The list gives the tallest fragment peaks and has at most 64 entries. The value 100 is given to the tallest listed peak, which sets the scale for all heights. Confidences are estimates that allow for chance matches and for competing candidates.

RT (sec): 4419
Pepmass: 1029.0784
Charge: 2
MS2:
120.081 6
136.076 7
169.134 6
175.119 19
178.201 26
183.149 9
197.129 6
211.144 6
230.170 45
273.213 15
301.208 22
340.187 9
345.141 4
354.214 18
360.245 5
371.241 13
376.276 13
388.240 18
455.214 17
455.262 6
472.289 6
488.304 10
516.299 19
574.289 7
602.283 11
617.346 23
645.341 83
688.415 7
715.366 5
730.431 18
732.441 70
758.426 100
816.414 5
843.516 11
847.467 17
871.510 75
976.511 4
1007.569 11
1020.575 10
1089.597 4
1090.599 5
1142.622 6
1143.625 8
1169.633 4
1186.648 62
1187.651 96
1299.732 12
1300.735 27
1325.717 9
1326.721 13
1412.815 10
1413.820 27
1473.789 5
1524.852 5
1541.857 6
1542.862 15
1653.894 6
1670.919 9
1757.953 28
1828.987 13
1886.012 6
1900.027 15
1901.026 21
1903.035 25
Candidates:
1) (tmt)-ASQELIPIEDFITPVR, high, 99%
Modifications: a TMT 6/10/11-plex tag on the N-terminus
Calculated mass: 2056.1407 Da
Error: +0.7 ppm
From protein: Large ribosomal subunit protein mL40 (Mrpl40, Q9Z2Q5)
Observed mass: 2056.142 Da
Order taken from the database: F11-I12, P14-V15
Ion assignments: 120.081 -> imm(F), 169.134 -> internal PV-CO, 175.119 -> y1, 183.149 -> internal IP-CO, 197.129 -> internal PV, 211.144 -> internal IP, 230.170 -> cleaved tag, 273.213 -> a1, 301.208 -> b1, 340.187 -> internal PIE, 345.141 -> internal SQE, 354.214 -> y3-NH3, 360.245 -> a2, 371.241 -> y3, 388.240 -> b2, 455.214 -> internal PIED, 455.262 -> y4-NH3, 472.289 -> y4, 488.304 -> a3, 516.299 -> b3, 602.283 -> internal PIEDF, 617.346 -> a4, 645.341 -> b4, 715.366 -> internal PIEDFI, 730.431 -> a5, 732.441 -> y6, 758.426 -> b5, 843.516 -> a6, 847.467 -> y7, 871.510 -> b6, 976.511 -> y8, 1020.575 -> prec-NH3^2, 1089.597 -> y9, 1090.599 -> y9+i, 1186.648 -> y10, 1299.732 -> y11, 1325.717 -> b10, 1326.721 -> b10+i, 1412.815 -> y12, 1541.857 -> y13

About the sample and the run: Origin (species): Mus musculus. Experimental condition: run type: fraction series; material: liver; genotype: Hlcs floxed; time: 24 h fasted; tmt mix: eGFP-injected control and iCre-injected Hlcs liver knockout; fraction: 3. The enzyme used for digestion was trypsin. The mass spectrometer used was Orbitrap Fusion Lumos, with HCD as the fragmentation method.